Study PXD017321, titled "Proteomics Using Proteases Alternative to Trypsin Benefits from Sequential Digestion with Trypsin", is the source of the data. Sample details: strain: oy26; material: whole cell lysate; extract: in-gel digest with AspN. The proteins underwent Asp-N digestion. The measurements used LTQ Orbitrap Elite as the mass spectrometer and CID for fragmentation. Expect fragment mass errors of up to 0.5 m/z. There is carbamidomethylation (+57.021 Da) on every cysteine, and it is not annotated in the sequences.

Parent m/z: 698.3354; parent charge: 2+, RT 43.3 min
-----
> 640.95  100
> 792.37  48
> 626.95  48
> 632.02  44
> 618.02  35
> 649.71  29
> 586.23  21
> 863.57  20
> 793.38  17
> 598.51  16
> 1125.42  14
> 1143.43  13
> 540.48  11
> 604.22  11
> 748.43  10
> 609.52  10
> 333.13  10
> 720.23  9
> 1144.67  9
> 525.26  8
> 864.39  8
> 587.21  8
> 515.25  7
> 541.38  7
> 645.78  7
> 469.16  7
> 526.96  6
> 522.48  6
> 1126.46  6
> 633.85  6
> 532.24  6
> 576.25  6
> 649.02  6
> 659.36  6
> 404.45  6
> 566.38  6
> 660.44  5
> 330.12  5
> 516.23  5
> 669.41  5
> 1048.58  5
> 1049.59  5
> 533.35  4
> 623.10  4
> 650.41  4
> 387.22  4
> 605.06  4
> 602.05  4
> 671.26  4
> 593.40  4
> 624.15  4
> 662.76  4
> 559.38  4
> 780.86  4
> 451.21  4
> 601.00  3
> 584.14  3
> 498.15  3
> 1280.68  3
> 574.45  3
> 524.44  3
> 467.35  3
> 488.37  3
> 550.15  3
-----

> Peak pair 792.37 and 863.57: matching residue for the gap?
A difference of 71.20 is observed; it matches alanine (A), residue mass 71.04.

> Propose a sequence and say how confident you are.
- EAFGQAPENKAHP - 99%

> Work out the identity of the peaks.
{"b12^2": 640.95, "y7": 792.37, "b6-H2O": 586.23, "y8": 863.57, "y7 M+1": 793.38, "y11^2": 598.51, "b11-H2O": 1125.42, "b11": 1143.43, "b6": 604.22, "y8 M+1": 864.39, "b5-H2O": 515.25, "y12^2": 633.85, "a6": 576.25, "y5": 566.38, "b3-H2O": 330.12, "y10": 1048.58, "b4-H2O": 387.22, "b6 M+1": 605.06, "b12": 1280.68}